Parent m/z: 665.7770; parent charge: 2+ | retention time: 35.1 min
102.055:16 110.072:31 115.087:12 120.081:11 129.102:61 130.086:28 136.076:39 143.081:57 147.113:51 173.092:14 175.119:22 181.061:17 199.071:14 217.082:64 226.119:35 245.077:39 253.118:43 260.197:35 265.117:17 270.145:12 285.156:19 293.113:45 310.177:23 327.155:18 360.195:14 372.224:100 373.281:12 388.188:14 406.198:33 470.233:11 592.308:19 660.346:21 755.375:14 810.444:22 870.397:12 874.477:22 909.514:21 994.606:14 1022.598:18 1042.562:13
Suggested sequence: DEDTN(+0.98)YGYPQK, high
Modifications: deamidation on N5
Chemical formula: C57H79N13O24
Error: +2.5 ppm
Matched intensity: 41%
Bond coverage: 6 of 10
Taxon: Drosophila melanogaster
Measured neutral mass: 1329.539 Da
Fragment matches: 102.06 is immonium E, 129.10 is y1-H2O, 130.09 is y1-NH3, 136.08 is immonium Y, 147.11 is y1, 217.08 is a2, 245.08 is b2, 372.22 is y3, 592.31 is y5, 755.38 is y6, 870.40 is y7

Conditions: The sample was sourced from Drosophila melanogaster. enzyme=trypsin. Recorded with HCD fragmentation (instrument: Q Exactive).